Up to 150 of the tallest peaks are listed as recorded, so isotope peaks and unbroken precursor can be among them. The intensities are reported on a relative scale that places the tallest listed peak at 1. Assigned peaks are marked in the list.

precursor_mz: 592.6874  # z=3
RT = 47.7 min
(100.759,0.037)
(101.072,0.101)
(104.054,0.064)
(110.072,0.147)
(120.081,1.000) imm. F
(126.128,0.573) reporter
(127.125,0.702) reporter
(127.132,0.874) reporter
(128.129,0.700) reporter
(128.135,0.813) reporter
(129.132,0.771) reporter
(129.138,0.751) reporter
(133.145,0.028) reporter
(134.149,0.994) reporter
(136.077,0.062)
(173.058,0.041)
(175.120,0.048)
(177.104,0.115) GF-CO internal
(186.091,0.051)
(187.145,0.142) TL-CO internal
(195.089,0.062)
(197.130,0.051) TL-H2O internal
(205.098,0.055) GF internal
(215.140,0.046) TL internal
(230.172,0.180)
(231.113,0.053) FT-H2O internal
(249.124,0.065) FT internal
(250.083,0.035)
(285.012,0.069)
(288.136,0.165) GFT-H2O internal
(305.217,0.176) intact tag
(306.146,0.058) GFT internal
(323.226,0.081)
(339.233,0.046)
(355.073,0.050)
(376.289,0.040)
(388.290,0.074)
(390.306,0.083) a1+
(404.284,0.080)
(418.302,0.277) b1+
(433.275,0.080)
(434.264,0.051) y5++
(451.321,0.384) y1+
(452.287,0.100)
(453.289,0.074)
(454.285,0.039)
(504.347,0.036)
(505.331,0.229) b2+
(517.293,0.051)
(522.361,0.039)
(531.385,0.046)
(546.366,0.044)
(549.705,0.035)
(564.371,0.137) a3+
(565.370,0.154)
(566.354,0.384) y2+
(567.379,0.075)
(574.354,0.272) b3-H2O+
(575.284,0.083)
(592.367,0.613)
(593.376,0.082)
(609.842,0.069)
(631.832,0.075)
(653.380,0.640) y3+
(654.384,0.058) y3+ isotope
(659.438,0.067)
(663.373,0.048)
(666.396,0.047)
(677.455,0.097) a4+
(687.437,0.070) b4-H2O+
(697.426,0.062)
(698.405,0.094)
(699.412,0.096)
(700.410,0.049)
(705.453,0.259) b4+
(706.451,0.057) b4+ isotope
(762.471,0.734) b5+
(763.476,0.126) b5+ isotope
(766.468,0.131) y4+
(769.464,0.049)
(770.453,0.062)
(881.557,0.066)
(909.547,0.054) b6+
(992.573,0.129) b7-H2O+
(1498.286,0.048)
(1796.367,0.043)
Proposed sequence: [TMTpro]-ISSIGFTLSDK[TMTpro], probability 99%
Chemical formula: C68[13C]14H136N14[15N]4O24
Calculated monoisotopic mass: 1775.0326 Da
Precursor error: +4.4 ppm
Backbone bonds with an ion: 9 of 10
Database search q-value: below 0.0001
Protein's organism: Mus musculus
Observed mass: 1775.040 Da
Order taken from the database: S3-I4

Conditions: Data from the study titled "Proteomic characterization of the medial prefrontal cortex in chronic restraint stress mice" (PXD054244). Source species: Mus musculus. Conditions of this sample: material: medial prefrontal cortex. The digest was prepared with trypsin. What were the spectra measured on? Orbitrap Fusion Lumos.